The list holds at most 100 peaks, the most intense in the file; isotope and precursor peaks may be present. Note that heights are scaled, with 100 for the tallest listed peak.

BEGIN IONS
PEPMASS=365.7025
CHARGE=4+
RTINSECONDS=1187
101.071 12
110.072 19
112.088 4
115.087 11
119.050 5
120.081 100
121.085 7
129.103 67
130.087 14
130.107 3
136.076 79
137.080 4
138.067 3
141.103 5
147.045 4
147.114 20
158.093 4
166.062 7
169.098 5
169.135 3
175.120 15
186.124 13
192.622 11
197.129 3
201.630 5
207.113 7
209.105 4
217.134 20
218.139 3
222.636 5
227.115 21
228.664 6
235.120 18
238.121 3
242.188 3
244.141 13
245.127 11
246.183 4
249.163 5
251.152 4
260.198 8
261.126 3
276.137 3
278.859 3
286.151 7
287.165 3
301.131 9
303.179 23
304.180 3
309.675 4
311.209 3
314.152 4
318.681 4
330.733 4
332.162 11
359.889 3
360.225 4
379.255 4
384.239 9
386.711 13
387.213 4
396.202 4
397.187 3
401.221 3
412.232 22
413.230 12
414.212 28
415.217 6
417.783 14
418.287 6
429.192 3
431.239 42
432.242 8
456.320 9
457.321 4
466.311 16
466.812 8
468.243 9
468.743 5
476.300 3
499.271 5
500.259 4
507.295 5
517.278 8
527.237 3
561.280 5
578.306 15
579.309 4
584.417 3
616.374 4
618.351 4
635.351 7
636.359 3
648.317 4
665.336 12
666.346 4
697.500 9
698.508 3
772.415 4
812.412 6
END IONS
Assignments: 101.071 Q immonium | 110.072 H immonium | 112.088 R-NH3 immonium | 120.081 F immonium | 121.085 F immonium M+1 | 129.103 y1-H2O | 130.087 y1-NH3 | 130.107 y1-H2O M+1 | 136.076 Y immonium | 137.080 Y immonium M+1 | 147.114 y1 | 227.115 b2-NH3 | 244.141 b2 | 246.183 y2 | 360.225 y3 | 384.239 a4 | 386.711 y6++ | 387.213 y6++ M+1 | 412.232 b4 | 429.192 YHQ internal | 468.243 y7++ | 468.743 y7++ M+1 | 507.295 y4 | 527.237 HQFN internal | 635.351 y5 | 636.359 y5 M+1 | 772.415 y6
Best candidate: SRPAIYHQFNVK 0.99
Modified residues: none
Formula: C67H102N20O17
Calculated mass: 1458.7732 Da
Explained intensity: 46%
Bonds covered: 9 of 11
Protein match: Large ribosomal subunit protein bL31m (MRPL36, P36531)
Species: Saccharomyces cerevisiae
Precursor neutral mass: 1458.781 Da
Residues whose order the peaks leave open: S1-R2, P3-A4
Probably mixed in: GKPFSFQQR (3+), giving 175.120 y1 | 186.124 b2 | 303.179 y2 | 431.239 y3 | 517.278 b5 | 578.306 y4 | 665.336 y5 | 812.412 y6

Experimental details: The material is from Saccharomyces cerevisiae. Percoll-gradient purified mitochondria from YPGlyA-grown cells, guanidine lysis, acetone precipitation, tryptic digestion; Evosep One with Orbitrap Exploris 480, DDA positive mode; searches include phosphoadenosine (HKSTY) and phosphorylation variable modifications. Sample details: material: mitochondria; genotype: fmp40 deletion; method: Orbitrap Exploris 480, DDA positive mode. Proteins were cut into peptides with trypsin. Fragmentation was carried out by HCD.